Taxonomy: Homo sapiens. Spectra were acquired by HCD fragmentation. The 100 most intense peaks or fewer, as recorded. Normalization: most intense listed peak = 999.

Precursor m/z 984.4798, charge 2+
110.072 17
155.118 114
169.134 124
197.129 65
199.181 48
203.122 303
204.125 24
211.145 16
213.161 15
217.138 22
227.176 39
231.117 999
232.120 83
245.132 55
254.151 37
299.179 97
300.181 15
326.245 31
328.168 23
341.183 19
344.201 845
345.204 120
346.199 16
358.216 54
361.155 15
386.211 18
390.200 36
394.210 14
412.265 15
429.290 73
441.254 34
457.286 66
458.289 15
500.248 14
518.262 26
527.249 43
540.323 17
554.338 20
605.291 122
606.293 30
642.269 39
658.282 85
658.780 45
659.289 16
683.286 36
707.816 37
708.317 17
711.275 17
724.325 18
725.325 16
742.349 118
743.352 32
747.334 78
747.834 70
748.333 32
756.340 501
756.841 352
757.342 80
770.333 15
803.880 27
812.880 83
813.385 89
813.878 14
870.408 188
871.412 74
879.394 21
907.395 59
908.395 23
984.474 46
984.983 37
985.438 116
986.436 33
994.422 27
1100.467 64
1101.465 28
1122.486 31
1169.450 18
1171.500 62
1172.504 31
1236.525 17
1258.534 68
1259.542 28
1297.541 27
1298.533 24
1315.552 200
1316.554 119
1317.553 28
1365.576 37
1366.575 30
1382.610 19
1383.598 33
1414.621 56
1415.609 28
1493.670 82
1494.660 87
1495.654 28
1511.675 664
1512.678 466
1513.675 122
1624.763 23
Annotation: 231.117 b2, 344.201 b3, 1511.675 y15, 756.340 y15++, 1512.678 y15 iso1, 756.841 y15++ iso1, 203.122 a2, 1315.552 y13, 870.408 y8, 169.134 internal PV-CO, 605.291 y5, 1513.675 y15 iso2, 345.204 b3 iso1, 1316.554 y13 iso1, 742.349 y6, 813.385 y16++ iso1, 1494.660 y15-NH3, 658.282 y13++, 232.120 b2 iso1, 812.880 y16++, 1493.670 y15-H2O, 757.342 y15++ iso2, 747.334 y15-H2O++, 871.412 y8 iso1, 429.290 a4, 747.834 y15-H2O++ iso1, 1258.534 y12, 457.286 b4, 197.129 internal PV, 1100.467 y10, 1171.500 y11, 1414.621 y14, 245.132 internal ML, 358.216 internal MLL, 199.181 internal LL-CO, 984.474 prec++, 658.780 y13++ iso1, 527.249 internal PVGSAD, 227.176 internal LL, 984.983 prec++ iso1, 254.151 internal PVG, 707.816 y14++, 390.200 y3, 748.333 y15-H2O++ iso2, 743.352 y6 iso1, 1172.504 y11 iso1, 606.293 y5 iso1, 1317.553 y13 iso2, 1259.542 y12 iso1, 1495.654 y15-NH3 iso1, 1101.465 y10 iso1, 1297.541 y13-H2O, 803.880 y16-H2O++, 518.262 y4, 1298.533 y13-H2O iso1, 204.125 a2 iso1, 1624.763 y16, 217.138 internal ML-CO, 554.338 b5, 341.183 internal PVGS, 708.317 y14++ iso1, 110.072 imm(H), 211.145 internal LP, 458.289 b4 iso1, 500.248 y4-H2O
Peptide: VMLLPVGSADDGAHSQNEK
Estimated confidence: 0.99
Molecular formula: C82H134N24O30S
Calculated monoisotopic mass: 1966.9418 Da
Backbone bonds with an ion: 13 of 18
Organism: Homo sapiens